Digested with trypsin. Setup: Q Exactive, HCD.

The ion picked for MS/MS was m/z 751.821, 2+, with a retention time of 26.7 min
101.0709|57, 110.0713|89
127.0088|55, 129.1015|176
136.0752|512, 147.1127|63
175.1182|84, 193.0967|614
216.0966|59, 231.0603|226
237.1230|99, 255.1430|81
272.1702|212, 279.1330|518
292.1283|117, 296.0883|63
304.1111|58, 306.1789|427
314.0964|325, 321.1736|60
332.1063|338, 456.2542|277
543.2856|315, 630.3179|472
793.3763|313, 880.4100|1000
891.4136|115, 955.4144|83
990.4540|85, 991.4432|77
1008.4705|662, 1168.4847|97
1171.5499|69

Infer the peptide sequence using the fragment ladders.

For precursor m/z 751.821 and charge 2+: neutral mass 1501.627 Da.

From a start of water plus a proton (19.018), the y ions read from the C-terminal end:
y1 175.1182: +156.1004 = R
y2 272.1702: +97.0520 = P
y4 456.2542: +184.0840 = a gap that fits P + S (order open)
y5 543.2856: +87.0314 = S
y6 630.3179: +87.0323 = S
y7 793.3763: +163.0584 = Y
y8 880.4100: +87.0337 = S
y9 1008.4705: +128.0605 = Q
Step from the last y ion to MH+: 494.16 = residues not identified by this step

b ions: N-terminus first, starting mass one proton (1.007):
b2 231.0603: +230.0530 = perhaps D + D
b3 332.1063: +101.0460 = T

From b 332.1063, y 1008.4705 and the neutral mass: 163.07 = Y

So far the sequence reads {230.0530}TYQSYSS{184.0840}PR, with masses in place of the unread parts.

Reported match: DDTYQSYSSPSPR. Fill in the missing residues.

230.0530 Da is DD, whose residues add up to 230.054.
184.0840 Da is PS, whose residues add up to 184.085.
Peptide mass: 1501.632 Da (calculated).

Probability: 0.99
Explained peaks:
175.1182 y(1)
272.1702 y(2)
456.2542 y(4)
543.2856 y(5)
630.3179 y(6)
793.3763 y(7)
880.4100 y(8)
1008.4705 y(9)
231.0603 b(2)
332.1063 b(3)
255.1430 y(2)-17
990.4540 y(9)-18
991.4432 y(9)-17
314.0964 b(3)-18
304.1111 a(3)
216.0966 internal QS
292.1283 internal YQ
101.0709 Q immonium
136.0752 Y immonium